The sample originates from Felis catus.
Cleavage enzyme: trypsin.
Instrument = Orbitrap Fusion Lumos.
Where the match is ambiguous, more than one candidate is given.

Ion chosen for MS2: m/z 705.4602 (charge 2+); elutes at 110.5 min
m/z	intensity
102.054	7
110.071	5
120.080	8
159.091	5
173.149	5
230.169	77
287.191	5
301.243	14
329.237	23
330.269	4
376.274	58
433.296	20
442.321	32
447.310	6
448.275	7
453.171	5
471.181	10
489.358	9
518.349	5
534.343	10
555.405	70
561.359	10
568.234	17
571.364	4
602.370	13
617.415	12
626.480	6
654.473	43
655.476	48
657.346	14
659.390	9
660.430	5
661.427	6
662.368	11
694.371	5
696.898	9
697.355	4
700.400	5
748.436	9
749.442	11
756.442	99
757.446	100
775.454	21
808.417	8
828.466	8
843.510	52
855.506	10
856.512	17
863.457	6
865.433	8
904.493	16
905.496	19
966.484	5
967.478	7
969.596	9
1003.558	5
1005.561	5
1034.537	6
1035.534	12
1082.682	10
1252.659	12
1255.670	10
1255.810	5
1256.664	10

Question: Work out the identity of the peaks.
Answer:
  376.27 y1 +K(+229.16)
  602.37 y3 +PE
  659.39 y4 +G
  756.44 y5 +P
  855.51 y6 +V
  329.24 b1 +(+229.16)-V
  442.32 b2 +L
  555.41 b3 +L
  654.47 b4 +V
  301.24 a1
  626.48 a4
  102.05 E immonium
  230.17 tag ion

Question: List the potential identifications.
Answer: (+229.16)-VLLVPGPEK(+229.16)
Match probability: 99%
Other possibilities: none close

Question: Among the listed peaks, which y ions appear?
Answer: y1, y3, y4, y5 and y6.

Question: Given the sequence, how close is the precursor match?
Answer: We calculate m/z 705.4602, so the error is -0.1 ppm.

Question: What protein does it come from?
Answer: Enoyl reductase (ER) domain-containing protein (VAT1, A0ABI7WPM1), residues 469 to 477.

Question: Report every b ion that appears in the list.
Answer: b1, b2, b3 and b4.